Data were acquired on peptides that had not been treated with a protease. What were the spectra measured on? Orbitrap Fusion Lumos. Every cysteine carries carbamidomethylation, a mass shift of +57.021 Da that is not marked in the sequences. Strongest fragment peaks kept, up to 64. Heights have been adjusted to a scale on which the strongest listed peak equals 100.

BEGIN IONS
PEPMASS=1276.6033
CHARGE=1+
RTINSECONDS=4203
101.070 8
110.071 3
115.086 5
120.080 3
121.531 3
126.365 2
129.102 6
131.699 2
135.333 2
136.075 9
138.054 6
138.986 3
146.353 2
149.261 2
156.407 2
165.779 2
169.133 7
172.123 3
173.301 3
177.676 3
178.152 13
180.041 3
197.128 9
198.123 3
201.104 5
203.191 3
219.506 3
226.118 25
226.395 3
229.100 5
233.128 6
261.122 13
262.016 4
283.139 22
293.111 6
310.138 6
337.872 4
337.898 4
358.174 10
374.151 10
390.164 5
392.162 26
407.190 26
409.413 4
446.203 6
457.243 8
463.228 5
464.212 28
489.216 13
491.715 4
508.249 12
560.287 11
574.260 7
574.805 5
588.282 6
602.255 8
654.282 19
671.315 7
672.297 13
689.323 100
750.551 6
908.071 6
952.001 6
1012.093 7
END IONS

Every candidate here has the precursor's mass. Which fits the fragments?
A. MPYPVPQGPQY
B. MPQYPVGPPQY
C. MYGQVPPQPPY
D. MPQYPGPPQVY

Best fit: A
b and y ions matched: 8 for A, 3 for B, 0 for C and 1 for D.

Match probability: 99%
Assignments: [(310.138, "y2"), (407.190, "y3"), (464.212, "y4"), (689.323, "y6"), (229.100, "b2"), (392.162, "b3"), (489.216, "b4"), (588.282, "b5"), (446.203, "y4-H2O"), (672.297, "y6-NH3"), (201.104, "a2"), (560.287, "a5"), (169.133, "internal-PV-CO"), (197.128, "internal-PV"), (198.123, "internal-PQ-CO"), (226.118, "internal-PQ"), (233.128, "internal-PY-CO"), (261.122, "internal-PY"), (283.139, "internal-PQG"), (358.174, "internal-PYP"), (457.243, "internal-PYPV"), (508.249, "internal-PQGPQ"), (101.070, "imm. Q"), (136.075, "imm. Y")]